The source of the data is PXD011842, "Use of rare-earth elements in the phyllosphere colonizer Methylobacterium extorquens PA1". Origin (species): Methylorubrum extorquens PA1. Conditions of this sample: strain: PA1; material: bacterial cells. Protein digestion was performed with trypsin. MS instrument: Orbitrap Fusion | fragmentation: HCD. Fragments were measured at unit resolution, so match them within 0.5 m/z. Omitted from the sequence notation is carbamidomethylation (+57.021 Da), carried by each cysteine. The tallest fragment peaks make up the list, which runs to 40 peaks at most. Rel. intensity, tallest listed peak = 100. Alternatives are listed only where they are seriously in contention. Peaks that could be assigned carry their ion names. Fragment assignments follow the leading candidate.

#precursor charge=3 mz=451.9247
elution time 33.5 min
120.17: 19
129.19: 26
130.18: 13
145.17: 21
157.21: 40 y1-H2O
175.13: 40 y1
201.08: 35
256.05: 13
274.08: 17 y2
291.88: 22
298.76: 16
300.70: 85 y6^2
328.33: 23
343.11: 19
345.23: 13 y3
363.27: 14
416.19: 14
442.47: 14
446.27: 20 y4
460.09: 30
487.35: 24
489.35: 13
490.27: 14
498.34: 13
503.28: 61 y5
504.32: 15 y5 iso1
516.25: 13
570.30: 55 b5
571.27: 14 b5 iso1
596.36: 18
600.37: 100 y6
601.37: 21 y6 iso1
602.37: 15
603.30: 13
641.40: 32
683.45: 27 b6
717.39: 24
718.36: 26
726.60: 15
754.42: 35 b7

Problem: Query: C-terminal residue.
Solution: Arginine, R.

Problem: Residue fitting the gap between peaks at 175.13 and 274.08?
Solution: The residue mass of valine (V) is 99.07, which matches the gap of 98.95.

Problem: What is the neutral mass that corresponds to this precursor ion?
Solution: Computed: 1352.752 Da. Method: (m/z − 1.00728) × 3.

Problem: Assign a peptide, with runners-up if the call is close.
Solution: GQRLDIAPGTAVR
Confidence: almost certain

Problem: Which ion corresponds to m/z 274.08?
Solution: The peak at m/z 274.08 comes from y2, that is, the last 2 residues (VR), charge 1+.

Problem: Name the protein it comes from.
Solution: Multifunctional fusion protein (ureA, A0AAX3WDB4), residues 163 to 175; it is shared, with other genes numbering 2.